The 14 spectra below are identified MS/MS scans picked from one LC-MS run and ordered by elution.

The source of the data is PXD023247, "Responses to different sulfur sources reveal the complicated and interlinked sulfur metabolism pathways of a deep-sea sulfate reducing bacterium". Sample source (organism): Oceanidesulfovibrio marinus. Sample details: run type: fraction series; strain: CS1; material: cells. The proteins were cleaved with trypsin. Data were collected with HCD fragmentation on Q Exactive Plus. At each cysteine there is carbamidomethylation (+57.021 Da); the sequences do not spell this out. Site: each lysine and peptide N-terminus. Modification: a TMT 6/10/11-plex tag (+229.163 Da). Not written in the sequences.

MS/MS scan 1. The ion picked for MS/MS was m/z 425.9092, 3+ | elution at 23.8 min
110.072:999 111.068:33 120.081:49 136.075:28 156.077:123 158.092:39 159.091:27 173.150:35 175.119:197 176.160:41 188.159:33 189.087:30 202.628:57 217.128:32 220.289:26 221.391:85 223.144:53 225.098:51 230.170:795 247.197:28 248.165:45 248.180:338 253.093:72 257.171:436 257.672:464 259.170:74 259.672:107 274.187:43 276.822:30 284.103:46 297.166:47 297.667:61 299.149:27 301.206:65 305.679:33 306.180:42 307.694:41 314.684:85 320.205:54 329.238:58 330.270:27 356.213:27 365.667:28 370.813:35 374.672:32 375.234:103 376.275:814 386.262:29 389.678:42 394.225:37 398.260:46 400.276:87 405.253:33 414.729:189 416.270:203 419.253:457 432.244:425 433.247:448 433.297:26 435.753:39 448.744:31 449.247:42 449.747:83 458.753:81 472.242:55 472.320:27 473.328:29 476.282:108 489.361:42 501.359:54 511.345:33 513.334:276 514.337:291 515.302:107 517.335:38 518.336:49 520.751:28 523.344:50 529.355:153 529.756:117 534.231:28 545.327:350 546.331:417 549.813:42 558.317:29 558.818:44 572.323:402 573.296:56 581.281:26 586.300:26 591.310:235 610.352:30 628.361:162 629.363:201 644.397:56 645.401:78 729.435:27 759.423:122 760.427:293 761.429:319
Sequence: AVDGIDTTVR - strong, 90%
Calculated monoisotopic mass: 1274.7033 Da | Source protein: Large ribosomal subunit protein uL1 (rplA, A0A6P1ZIH1) | Neutral mass: 1274.706 Da
Annotation: {"230.170": "whole tag", "572.323": "b4", "591.310": "y5", "175.119": "y1", "476.282": "y4", "515.302": "b3", "375.234": "y3", "400.276": "b2", "301.206": "b1", "573.296": "y5-18", "274.187": "y2", "158.092": "y1-17"}

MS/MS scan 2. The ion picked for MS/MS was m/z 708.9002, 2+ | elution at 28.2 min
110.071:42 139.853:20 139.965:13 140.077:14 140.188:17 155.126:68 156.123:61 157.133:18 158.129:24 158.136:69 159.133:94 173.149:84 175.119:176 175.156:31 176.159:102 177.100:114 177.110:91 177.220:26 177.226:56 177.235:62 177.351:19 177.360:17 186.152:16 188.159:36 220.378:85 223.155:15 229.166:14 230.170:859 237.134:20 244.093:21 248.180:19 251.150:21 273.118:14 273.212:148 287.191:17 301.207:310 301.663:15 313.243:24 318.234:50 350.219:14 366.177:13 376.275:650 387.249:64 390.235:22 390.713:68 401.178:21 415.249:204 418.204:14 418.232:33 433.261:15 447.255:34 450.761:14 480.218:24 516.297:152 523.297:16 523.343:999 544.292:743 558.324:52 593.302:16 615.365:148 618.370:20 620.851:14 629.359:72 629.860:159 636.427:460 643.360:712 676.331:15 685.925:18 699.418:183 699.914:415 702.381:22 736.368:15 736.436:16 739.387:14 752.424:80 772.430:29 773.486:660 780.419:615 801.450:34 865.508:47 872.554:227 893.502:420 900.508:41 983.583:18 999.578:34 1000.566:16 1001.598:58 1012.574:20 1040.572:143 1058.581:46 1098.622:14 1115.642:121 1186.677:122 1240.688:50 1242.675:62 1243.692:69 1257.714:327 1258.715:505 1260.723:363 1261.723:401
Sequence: GMVQGVVVGADR - strong, 90%
Calculated monoisotopic mass: 1415.7758 Da | Source protein: Methylthioribose-1-phosphate isomerase (mtnA, A0A6P1ZH20) | Neutral mass: 1415.786 Da
Annotation: {"230.170": "whole tag", "175.119": "y1", "1242.675": "b11", "900.508": "b7", "801.450": "b6", "999.578": "b8", "418.232": "b2", "772.430": "y8", "702.381": "b5", "390.235": "a2", "401.178": "y4-17", "287.191": "b1", "273.118": "y2-17", "418.204": "y4"}
Looks chimeric with: ANEVHIFK, charge 2, m/z 708.42; its peaks: y1 376.275, b2 415.249, y2 523.343, b3 544.292, y3 636.427, b4 643.360, y4 773.486, b5 780.419, y5 872.554, b6 893.502, y6 1001.598, b7 1040.572, y7 1115.642

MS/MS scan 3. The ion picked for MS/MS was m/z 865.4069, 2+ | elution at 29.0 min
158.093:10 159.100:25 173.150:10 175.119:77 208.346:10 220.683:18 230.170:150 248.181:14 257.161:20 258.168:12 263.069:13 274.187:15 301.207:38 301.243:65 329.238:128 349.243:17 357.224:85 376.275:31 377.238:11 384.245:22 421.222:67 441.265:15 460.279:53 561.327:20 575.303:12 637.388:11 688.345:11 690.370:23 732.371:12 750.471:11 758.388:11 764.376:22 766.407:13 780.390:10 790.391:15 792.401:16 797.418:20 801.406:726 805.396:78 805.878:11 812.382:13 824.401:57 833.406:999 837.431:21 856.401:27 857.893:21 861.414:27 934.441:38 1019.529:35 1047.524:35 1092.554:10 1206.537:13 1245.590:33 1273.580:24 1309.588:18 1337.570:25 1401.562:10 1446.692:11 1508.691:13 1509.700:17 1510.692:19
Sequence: VMTEDEIM[+15.9949]DM[+15.9949]VR - very strong, 99%
Calculated monoisotopic mass: 1728.7935 Da | Source protein: Transcriptional regulator (DQK91_08615, A0A6P1ZHX4) | Neutral mass: 1728.799 Da
Annotation: {"833.406": "p-64^2+", "230.170": "whole tag", "329.238": "b1", "357.224": "y3-64", "805.396": "b5", "175.119": "y1", "421.222": "y3", "301.243": "a1", "460.279": "b2", "934.441": "b6", "1019.529": "a7", "1047.524": "b7", "1245.590": "b9-64", "861.414": "y7-64", "856.401": "p-18^2+", "1337.570": "y11-64", "690.370": "b4", "257.161": "y2-17", "561.327": "b3", "1309.588": "b9", "274.187": "y2", "1206.537": "y10-64", "732.371": "y6-64", "158.093": "y1-17", "1401.562": "y11"}

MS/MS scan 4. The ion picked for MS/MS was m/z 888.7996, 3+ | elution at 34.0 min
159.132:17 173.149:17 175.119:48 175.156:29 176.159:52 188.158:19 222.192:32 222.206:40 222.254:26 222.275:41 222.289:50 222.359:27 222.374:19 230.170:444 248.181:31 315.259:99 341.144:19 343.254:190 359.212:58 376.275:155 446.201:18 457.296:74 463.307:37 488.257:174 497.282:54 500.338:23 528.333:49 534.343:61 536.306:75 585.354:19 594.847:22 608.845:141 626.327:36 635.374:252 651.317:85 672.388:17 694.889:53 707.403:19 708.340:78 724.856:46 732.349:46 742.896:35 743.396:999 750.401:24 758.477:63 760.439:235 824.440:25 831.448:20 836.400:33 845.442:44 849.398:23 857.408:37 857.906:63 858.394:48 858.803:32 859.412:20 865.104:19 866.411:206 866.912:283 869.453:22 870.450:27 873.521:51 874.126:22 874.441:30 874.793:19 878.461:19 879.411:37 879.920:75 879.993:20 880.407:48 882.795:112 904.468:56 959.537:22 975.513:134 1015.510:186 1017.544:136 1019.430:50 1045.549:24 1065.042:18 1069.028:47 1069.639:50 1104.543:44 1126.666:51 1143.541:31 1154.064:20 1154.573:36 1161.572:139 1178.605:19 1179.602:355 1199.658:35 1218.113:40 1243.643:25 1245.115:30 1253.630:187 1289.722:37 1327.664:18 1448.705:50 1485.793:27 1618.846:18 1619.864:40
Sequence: INAGSSSITRPGDGFPGADVCK - very strong, 99%
Calculated monoisotopic mass: 2663.3743 Da | Source protein: DUF169 domain-containing protein (DQK91_10965, A0A6P1ZIZ5) | Neutral mass: 2663.377 Da
Annotation: {"743.396": "b13^2+", "230.170": "whole tag", "1179.602": "y9", "635.374": "y3", "343.254": "b1", "1015.510": "b19^2+", "488.257": "y7^2+", "376.275": "y1", "608.845": "b10^2+", "1161.572": "y21^2+", "975.513": "y7", "882.795": "p-18^3+", "315.259": "a1", "536.306": "y2", "457.296": "b2", "1448.705": "y12", "528.333": "b3", "1069.028": "y19^2+", "724.856": "y12^2+", "1104.543": "y20^2+", "845.442": "b15^2+", "1199.658": "b10-17", "1485.793": "b13", "750.401": "y4", "500.338": "a3", "959.537": "b8", "585.354": "b4", "878.461": "y6", "341.144": "PGAD internal", "1065.042": "b20^2+", "672.388": "b5"}
Looks chimeric with: EEYGPVLPEASK, charge 2, m/z 889.00; its peaks: y2 463.307, y3 534.343, b3 651.317, b4 708.340, y5 760.439, y6 873.521, b7 1017.544, y8 1069.639, y9 1126.666, b9 1243.643, y10 1289.722

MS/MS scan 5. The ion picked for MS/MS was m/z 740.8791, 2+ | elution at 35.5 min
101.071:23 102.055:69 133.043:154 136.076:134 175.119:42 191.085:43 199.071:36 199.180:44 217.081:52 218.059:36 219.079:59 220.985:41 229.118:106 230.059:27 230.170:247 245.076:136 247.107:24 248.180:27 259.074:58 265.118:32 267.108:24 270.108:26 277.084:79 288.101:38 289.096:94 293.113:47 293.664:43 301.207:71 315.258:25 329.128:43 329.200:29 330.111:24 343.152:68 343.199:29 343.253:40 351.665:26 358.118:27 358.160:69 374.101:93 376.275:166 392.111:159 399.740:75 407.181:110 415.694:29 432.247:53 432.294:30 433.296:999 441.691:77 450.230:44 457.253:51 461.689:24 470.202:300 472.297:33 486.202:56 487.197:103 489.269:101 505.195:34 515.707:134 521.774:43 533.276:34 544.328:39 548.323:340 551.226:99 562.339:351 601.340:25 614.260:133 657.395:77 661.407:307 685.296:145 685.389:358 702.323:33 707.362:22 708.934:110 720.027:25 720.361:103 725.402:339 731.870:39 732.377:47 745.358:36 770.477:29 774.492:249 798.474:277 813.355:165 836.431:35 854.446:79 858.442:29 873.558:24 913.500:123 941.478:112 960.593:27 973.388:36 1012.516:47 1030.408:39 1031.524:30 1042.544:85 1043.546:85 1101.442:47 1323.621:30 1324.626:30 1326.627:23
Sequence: LEEMLGESTSR - strong, 90%
Calculated monoisotopic mass: 1479.7442 Da | Source protein: Universal stress protein (DQK91_04860, A0A6P1ZK66) | Neutral mass: 1479.744 Da
Annotation: {"230.170": "whole tag", "102.055": "imm(E)", "732.377": "b4", "450.230": "y4", "175.119": "y1", "343.253": "b1", "731.870": "p-18^2+", "472.297": "b2", "1031.524": "b7", "601.340": "b3", "315.258": "a1"}
Looks chimeric with: AM[+15.9949]GPVIDEM[+15.9949]ASEYEGK, charge 3, m/z 739.70; its peaks: y1 376.275, y2 433.296, y3 562.339, y4 725.402, y5 854.446, y6 941.478, y7 1012.516

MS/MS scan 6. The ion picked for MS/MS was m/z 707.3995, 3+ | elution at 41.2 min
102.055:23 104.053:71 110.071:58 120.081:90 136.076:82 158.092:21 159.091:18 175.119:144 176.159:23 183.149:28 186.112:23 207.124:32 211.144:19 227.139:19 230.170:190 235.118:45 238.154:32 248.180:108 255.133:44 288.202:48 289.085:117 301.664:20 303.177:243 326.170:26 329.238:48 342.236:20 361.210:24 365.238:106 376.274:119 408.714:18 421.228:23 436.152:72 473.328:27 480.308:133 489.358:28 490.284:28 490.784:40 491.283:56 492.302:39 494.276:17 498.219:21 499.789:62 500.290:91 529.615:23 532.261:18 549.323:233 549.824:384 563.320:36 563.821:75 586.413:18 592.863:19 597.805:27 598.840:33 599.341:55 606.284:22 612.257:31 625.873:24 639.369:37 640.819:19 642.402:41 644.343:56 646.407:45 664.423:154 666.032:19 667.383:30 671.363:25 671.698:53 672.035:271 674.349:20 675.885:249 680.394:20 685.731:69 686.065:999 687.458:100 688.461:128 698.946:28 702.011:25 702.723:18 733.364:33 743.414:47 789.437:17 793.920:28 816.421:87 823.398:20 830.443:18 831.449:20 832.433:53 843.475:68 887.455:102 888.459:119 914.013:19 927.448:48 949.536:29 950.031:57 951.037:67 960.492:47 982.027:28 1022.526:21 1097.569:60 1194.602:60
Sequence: MAGLKPAGVICEIM[+15.9949]R - strong, 90%
Calculated monoisotopic mass: 2119.1722 Da | Source protein: Riboflavin biosynthesis protein RibBA (ribBA, A0A6M4X8P4) | Neutral mass: 2119.177 Da
Annotation: {"686.065": "p-64^3+", "230.170": "whole tag", "175.119": "y1", "480.308": "b5^2+", "104.053": "imm(M)", "843.475": "b12^2+", "1097.569": "y10-64", "642.402": "b9^2+", "698.946": "b10^2+", "361.210": "b1", "102.055": "imm(E)", "158.092": "y1-17", "592.863": "b8^2+"}

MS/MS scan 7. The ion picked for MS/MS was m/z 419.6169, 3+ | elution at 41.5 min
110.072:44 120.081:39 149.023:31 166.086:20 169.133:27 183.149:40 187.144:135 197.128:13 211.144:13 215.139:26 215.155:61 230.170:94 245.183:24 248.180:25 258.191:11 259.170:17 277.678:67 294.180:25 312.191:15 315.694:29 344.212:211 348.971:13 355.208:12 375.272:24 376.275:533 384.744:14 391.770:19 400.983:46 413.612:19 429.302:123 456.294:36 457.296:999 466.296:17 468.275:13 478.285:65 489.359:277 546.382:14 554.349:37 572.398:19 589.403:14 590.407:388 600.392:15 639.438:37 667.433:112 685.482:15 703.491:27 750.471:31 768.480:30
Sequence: NIPITLK - very strong, 99%
Calculated monoisotopic mass: 1255.8270 Da | Source protein: ATP-dependent 6-phosphofructokinase (DQK91_12980, A0A6P1ZFX2) | Neutral mass: 1255.829 Da
Annotation: {"457.296": "b2", "376.275": "y1", "590.407": "y3", "489.359": "y2", "344.212": "b1", "187.144": "IT-28 internal", "429.302": "a2", "667.433": "b4", "230.170": "whole tag", "183.149": "IP-28 internal", "554.349": "b3", "639.438": "a4", "750.471": "b5-18", "768.480": "b5", "703.491": "y4", "215.139": "IT internal", "294.180": "PIT-18 internal", "245.183": "y2^2+", "413.612": "p-18^3+", "391.770": "y5-18^2+", "572.398": "y3-18", "312.191": "PIT internal", "685.482": "y4-18", "211.144": "IP internal", "197.128": "IT-18 internal"}

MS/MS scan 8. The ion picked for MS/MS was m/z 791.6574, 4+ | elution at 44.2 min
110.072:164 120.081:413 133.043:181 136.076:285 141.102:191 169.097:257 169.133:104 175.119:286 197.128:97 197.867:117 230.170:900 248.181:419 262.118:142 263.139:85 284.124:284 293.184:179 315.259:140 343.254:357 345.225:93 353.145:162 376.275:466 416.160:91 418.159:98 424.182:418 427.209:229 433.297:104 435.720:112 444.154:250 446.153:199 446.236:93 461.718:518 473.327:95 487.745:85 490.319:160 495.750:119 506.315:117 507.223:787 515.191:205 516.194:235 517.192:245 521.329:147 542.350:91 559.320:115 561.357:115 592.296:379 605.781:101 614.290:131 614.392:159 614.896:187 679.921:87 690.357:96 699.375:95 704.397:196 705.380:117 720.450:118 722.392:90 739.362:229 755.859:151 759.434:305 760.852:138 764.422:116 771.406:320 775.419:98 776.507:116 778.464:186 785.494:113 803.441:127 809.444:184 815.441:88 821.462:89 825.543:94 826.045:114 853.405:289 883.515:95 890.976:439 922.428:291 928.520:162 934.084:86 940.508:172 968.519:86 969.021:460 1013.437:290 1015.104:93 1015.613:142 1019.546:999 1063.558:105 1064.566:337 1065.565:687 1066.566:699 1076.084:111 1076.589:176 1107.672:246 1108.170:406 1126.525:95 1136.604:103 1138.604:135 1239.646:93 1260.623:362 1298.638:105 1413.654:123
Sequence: TTCFNCITGVYKPTSGDIMLSSPR - very strong, 99%
Calculated monoisotopic mass: 3162.5918 Da | Source protein: ABC transporter ATP-binding protein (DQK91_13010, A0A6P1ZGD5) | Neutral mass: 3162.600 Da
Annotation: {"1019.546": "y17^2+", "230.170": "whole tag", "969.021": "y16^2+", "890.976": "y14^2+", "120.081": "imm(F)", "592.296": "b3", "1260.623": "y12", "1013.437": "b6", "853.405": "b5", "175.119": "y1", "136.076": "imm(Y)", "739.362": "b4", "809.444": "y13^2+", "133.043": "imm(C(cam))", "1076.589": "y18^2+ isotope", "940.508": "y15^2+", "803.441": "y7", "559.320": "y5", "1076.084": "y18^2+", "690.357": "y6", "1126.525": "b7", "446.236": "y4"}

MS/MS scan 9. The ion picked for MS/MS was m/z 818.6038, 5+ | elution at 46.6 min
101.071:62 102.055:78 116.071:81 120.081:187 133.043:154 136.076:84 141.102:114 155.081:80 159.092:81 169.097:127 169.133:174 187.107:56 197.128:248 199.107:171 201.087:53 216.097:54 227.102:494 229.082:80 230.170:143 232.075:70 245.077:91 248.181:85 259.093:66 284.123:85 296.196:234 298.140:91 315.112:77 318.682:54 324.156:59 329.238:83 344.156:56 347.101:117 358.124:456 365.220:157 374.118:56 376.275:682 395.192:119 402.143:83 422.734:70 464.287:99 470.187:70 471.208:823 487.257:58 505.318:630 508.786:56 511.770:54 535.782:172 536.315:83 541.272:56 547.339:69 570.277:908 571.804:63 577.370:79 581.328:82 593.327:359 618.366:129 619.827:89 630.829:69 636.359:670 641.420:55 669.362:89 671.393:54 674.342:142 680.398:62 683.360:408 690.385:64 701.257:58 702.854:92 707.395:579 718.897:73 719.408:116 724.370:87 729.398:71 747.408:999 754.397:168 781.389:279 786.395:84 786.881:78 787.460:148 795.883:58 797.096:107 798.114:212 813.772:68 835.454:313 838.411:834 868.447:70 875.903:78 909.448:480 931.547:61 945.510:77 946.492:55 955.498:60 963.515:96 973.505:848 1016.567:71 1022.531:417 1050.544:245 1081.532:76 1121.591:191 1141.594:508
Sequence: VTSTEPEPAPVVLGDVSCATVCADGPEASQQAMEK - very strong, 99%
Calculated monoisotopic mass: 4087.9794 Da | Source protein: Amphi-Trp domain-containing protein (DQK91_00580, A0A6P1ZMD8) | Neutral mass: 4087.983 Da
Annotation: {"747.408": "b5", "973.505": "b7", "376.275": "y1", "636.359": "y3", "505.318": "y2", "707.395": "y4", "1141.594": "b9", "835.454": "y5", "1050.544": "y7", "296.196": "PVV internal", "1121.591": "y8", "365.220": "PAPV internal", "133.043": "imm(C(cam))", "230.170": "whole tag", "674.342": "y10^2+", "618.366": "b4", "395.192": "PEPA internal", "347.101": "CAD internal", "464.287": "PAPVV internal", "963.515": "y6", "702.854": "y11^2+", "298.140": "EPA internal", "284.123": "GPE internal", "329.238": "b1", "581.328": "PVVLGD internal", "577.370": "PAPVVL internal", "875.903": "y14^2+", "102.055": "imm(E)", "786.881": "y13-18^2+", "945.510": "y6-18", "729.398": "b5-18", "101.071": "imm(Q)", "955.498": "b7-18", "324.156": "PEP internal", "795.883": "y13^2+", "344.156": "SQQ internal", "946.492": "y6-17", "318.682": "y3^2+"}

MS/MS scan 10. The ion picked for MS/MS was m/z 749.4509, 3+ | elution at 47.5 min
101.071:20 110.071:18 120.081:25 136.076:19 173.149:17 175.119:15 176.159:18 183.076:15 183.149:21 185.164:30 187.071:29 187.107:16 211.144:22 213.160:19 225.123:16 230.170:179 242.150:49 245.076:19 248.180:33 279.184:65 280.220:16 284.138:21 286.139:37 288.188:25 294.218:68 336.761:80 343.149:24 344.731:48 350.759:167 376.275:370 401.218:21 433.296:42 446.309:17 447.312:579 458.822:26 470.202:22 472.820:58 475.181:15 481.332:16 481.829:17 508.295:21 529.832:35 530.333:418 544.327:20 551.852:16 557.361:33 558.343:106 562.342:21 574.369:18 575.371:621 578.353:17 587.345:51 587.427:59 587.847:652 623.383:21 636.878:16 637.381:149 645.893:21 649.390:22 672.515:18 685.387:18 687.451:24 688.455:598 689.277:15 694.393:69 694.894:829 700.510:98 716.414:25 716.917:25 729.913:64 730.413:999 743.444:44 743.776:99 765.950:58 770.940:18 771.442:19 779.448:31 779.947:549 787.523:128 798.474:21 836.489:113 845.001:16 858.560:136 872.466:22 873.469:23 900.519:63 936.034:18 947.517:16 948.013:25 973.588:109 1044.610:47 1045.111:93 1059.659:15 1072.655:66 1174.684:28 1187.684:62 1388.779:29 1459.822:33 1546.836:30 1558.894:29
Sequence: KIPFDDVDAVIQAK - very strong, 99%
Calculated monoisotopic mass: 2245.3291 Da | Source protein: Phosphoglucosamine mutase (glmM, A0ABX6NFN6) | Neutral mass: 2245.331 Da
Annotation: {"730.413": "b9^2+", "694.894": "b8^2+", "587.847": "b6^2+", "575.371": "y3", "688.455": "y4", "447.312": "y2", "779.947": "b10^2+", "530.333": "b5^2+", "376.275": "y1", "230.170": "whole tag", "350.759": "b2^2+", "637.381": "b7^2+", "858.560": "y6", "787.523": "y5", "836.489": "b11^2+", "973.588": "y7", "558.343": "y3-17", "743.776": "p-17^3+", "700.510": "b2", "294.218": "b1^2+", "1072.655": "y8", "900.519": "b12^2+", "1187.684": "y9", "587.427": "b1", "472.820": "b4^2+", "242.150": "IQ internal", "344.731": "y4^2+", "743.444": "p-18^3+", "286.139": "VDA internal", "557.361": "y3-18", "1459.822": "b9", "1546.836": "y12", "185.164": "VI-28 internal", "1388.779": "b8", "1558.894": "b10", "187.071": "DA internal", "1174.684": "b6", "288.188": "y3^2+", "120.081": "imm(F)", "211.144": "IP internal", "183.149": "IP-28 internal", "101.071": "imm(Q)", "771.442": "b10-18^2+ isotope", "213.160": "VI internal", "672.515": "a2", "936.034": "b13^2+", "770.940": "b10-18^2+", "689.277": "PFDDVD internal", "1059.659": "b5", "475.181": "PFDD internal"}

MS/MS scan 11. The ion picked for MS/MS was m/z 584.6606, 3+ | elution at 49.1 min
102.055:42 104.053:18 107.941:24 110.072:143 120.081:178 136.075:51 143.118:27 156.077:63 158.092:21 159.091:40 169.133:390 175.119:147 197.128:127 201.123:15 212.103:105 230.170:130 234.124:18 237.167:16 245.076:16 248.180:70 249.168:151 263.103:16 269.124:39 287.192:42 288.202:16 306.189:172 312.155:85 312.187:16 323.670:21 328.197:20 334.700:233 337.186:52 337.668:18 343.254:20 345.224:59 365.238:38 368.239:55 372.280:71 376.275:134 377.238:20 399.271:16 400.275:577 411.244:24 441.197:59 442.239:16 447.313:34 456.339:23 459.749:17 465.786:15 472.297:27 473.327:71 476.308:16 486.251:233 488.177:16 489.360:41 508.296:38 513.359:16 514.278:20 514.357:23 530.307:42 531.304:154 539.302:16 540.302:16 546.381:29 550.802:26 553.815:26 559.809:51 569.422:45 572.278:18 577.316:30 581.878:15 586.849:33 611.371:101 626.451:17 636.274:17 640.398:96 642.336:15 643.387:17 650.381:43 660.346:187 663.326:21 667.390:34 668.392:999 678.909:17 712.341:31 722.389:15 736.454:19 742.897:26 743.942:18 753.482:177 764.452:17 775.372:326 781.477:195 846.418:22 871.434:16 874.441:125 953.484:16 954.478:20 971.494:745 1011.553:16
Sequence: GLPNGLPVDEWGIR - very strong, 99%
Calculated monoisotopic mass: 1750.9569 Da | Neutral mass: 1750.960 Da
Annotation: {"668.392": "b5", "971.494": "y8", "400.275": "b2", "169.133": "PV-28 internal", "775.372": "y6", "486.251": "y8^2+", "781.477": "b6", "660.346": "y5", "753.482": "a6", "531.304": "y4", "175.119": "y1", "230.170": "whole tag", "197.128": "PV internal", "874.441": "y7", "212.103": "PN internal", "611.371": "b4", "640.398": "a5", "312.155": "PVD internal", "372.280": "a2", "345.224": "y3", "441.197": "PVDE internal", "650.381": "b5-18", "102.055": "imm(E)", "287.192": "b1", "159.091": "imm(W)", "269.124": "PNG internal", "158.092": "y1-17", "514.278": "y4-17", "328.197": "y3-17", "764.452": "b6-17", "953.484": "y8-18", "245.076": "DE internal", "488.177": "DEWG internal", "288.202": "y2", "642.336": "y5-18"}

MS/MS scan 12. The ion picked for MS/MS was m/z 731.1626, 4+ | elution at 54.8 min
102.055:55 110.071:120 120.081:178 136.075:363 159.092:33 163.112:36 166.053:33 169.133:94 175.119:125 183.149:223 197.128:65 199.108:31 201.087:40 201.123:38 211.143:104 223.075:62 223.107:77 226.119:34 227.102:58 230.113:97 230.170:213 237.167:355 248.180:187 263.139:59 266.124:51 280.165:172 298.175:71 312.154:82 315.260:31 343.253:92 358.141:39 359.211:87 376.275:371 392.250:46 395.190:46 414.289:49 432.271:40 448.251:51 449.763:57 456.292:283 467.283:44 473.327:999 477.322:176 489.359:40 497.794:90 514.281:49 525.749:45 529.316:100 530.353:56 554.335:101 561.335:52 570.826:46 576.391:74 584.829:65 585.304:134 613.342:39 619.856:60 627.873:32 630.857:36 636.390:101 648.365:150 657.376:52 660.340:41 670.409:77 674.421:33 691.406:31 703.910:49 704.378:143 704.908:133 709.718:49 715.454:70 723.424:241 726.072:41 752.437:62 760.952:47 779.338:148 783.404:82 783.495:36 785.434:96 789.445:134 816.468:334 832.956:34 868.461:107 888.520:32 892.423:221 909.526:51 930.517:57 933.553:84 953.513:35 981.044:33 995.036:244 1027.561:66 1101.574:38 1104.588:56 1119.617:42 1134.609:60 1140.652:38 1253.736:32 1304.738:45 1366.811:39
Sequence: IAQDAGLEIILHQPMEPISYPK - very strong, 99%
Calculated monoisotopic mass: 2920.6138 Da | Neutral mass: 2920.621 Da
Annotation: {"473.327": "y2", "376.275": "y1", "136.075": "imm(Y)", "237.167": "y2^2+", "816.468": "b13^2+", "995.036": "b16^2+", "723.424": "y4", "230.170": "whole tag", "280.165": "PIS-18 internal", "110.071": "imm(H)", "636.390": "y3", "785.434": "b6", "343.253": "b1", "933.553": "y6", "298.175": "PIS internal", "1027.561": "b8", "752.437": "b12^2+", "1134.609": "b19-18^2+", "930.517": "b15^2+", "102.055": "imm(E)", "657.376": "b4", "414.289": "b2", "467.283": "y6^2+", "358.141": "PME internal", "1366.811": "b11", "1140.652": "b9", "1253.736": "b10", "315.260": "a1"}
Looks chimeric with: DGFDDLPVDTVDIISVSR, charge 3, m/z 731.38; its peaks: y1 175.119, y4 448.251, y5 561.335, y6 674.421, b5 779.338, y7 789.445, b6 892.423, y10 1104.588

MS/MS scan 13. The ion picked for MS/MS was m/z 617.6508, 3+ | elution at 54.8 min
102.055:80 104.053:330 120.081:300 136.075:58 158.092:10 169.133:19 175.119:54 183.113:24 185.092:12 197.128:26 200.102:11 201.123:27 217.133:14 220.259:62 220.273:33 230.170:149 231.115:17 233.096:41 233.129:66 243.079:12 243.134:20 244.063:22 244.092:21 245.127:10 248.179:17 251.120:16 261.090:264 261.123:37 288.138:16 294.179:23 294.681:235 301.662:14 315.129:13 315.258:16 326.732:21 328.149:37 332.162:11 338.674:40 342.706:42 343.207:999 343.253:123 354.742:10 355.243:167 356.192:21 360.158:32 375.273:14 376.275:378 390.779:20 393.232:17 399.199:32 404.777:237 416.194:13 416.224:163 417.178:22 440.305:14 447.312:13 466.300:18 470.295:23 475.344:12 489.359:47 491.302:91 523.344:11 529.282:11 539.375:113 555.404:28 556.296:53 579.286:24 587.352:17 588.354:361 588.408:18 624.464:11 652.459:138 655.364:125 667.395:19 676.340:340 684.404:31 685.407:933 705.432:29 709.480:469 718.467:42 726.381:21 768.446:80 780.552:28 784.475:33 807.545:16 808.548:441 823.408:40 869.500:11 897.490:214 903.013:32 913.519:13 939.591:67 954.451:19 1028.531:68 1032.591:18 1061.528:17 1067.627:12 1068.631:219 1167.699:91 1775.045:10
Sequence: YYVLEMFPYPSGR - very strong, 99%
Calculated monoisotopic mass: 1849.9276 Da | Source protein: Leucine--tRNA ligase (leuS, A0ABX6NDF9) | Neutral mass: 1849.931 Da
Annotation: {"676.340": "y6", "104.053": "imm(M)", "120.081": "imm(F)", "897.490": "b5", "416.224": "y4", "230.170": "whole tag", "655.364": "b3", "102.055": "imm(E)", "768.446": "b4", "1028.531": "b6", "136.075": "imm(Y)", "175.119": "y1", "556.296": "b2", "338.674": "y6^2+", "823.408": "y7", "399.199": "y4-17", "579.286": "y5", "954.451": "y8", "393.232": "b1", "200.102": "y4-17^2+", "869.500": "a5", "158.092": "y1-17"}
Looks chimeric with: LPVIGVMEVPPDK, charge 3, m/z 618.04; its peaks: y1 376.275, b2 440.305, y2 491.302, b3 539.375, y3 588.354, b4 652.459, y4 685.407, b5 709.480, y5 784.475, b6 808.548, y6 913.519, b7 939.591, b8 1068.631, b9 1167.699

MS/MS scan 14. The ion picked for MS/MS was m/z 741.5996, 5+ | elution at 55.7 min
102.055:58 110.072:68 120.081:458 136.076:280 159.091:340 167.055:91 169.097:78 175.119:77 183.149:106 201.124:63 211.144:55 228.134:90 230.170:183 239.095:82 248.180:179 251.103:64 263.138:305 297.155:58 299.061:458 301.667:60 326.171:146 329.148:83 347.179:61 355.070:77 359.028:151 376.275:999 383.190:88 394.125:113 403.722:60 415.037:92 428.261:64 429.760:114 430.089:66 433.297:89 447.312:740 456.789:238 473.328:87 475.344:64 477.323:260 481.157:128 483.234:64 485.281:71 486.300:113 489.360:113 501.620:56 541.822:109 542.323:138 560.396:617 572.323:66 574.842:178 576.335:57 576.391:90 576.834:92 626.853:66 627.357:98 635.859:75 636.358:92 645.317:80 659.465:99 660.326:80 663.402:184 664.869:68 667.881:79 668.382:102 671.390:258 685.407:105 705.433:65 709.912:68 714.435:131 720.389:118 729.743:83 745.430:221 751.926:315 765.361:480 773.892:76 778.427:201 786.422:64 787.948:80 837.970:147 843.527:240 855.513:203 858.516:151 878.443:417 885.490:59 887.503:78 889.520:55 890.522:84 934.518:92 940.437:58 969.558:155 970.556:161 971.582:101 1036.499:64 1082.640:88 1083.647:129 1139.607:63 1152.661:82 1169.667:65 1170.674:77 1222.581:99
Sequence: GEYADIPIDGAVTDGNLVTAPAWPAHPAWLK - strong, 90%
Calculated monoisotopic mass: 3702.9452 Da | Neutral mass: 3702.962 Da
Annotation: {"376.275": "y1", "765.361": "b5", "878.443": "b6", "159.091": "imm(W)", "751.926": "y11^2+", "136.076": "imm(Y)", "843.527": "y5", "230.170": "whole tag", "574.842": "y8^2+", "837.970": "y13^2+", "326.171": "DIP internal", "489.360": "y2", "668.382": "y9^2+ isotope", "228.134": "GAV internal", "383.190": "PIDG internal", "660.326": "PAWPAH internal", "667.881": "y9^2+", "887.503": "y14^2+", "110.072": "imm(H)", "102.055": "imm(E)", "501.620": "y11^3+"}
Looks chimeric with: LNDLGINLSYDDVLAK, charge 3, m/z 741.09; its peaks: y2 447.312, y3 560.396, b3 572.323, y4 659.465, b4 685.407, b6 855.513, y6 889.520, b7 969.558, b8 1082.640, y8 1139.607, b9 1169.667